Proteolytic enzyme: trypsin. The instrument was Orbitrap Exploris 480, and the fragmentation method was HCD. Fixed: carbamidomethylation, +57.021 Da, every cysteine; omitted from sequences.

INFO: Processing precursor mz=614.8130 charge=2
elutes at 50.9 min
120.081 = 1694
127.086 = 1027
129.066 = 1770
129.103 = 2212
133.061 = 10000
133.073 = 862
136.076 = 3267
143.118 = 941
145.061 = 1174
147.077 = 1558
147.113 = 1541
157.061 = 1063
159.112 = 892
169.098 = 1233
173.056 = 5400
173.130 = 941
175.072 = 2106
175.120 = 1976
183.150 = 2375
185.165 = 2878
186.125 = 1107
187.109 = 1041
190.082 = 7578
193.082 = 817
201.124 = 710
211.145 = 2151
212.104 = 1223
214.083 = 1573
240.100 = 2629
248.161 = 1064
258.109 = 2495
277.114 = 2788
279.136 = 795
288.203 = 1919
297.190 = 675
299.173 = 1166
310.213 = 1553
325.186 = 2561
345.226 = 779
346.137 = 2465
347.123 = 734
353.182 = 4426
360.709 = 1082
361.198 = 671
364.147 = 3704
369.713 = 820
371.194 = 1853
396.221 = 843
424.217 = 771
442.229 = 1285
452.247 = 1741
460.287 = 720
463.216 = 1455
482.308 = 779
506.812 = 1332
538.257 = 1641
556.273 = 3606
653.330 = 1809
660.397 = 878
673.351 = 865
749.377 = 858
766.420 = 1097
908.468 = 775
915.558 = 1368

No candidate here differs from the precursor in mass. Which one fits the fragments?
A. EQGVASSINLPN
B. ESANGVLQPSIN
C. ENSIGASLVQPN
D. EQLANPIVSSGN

Option D, EQLANPIVSSGN. For the b and y ions, the match counts are 2 for A, 1 for B, 1 for C and 11 for D.

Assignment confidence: high, 99%
Peaks accounted for: 133.061 [y1]; 145.061 [internal SG]; 147.077 [internal SS-CO]; 157.061 [internal SS-H2O]; 159.112 [internal VS-CO]; 169.098 [internal VS-H2O]; 173.056 [y2-NH3]; 175.072 [internal SS]; 183.150 [internal PI-CO]; 187.109 [internal VS]; 190.082 [y2]; 211.145 [internal PI]; 212.104 [internal NP]; 240.100 [b2-H2O]; 258.109 [b2]; 277.114 [y3]; 299.173 [internal LAN]; 310.213 [internal PIV]; 325.186 [internal NPI]; 346.137 [y4-H2O]; 347.123 [y4-NH3]; 353.182 [b3-H2O]; 364.147 [y4]; 371.194 [b3]; 424.217 [b4-H2O]; 442.229 [b4]; 463.216 [y5]; 538.257 [b5-H2O]; 556.273 [b5]; 653.330 [b6]; 673.351 [y7]; 749.377 [b7-NH3]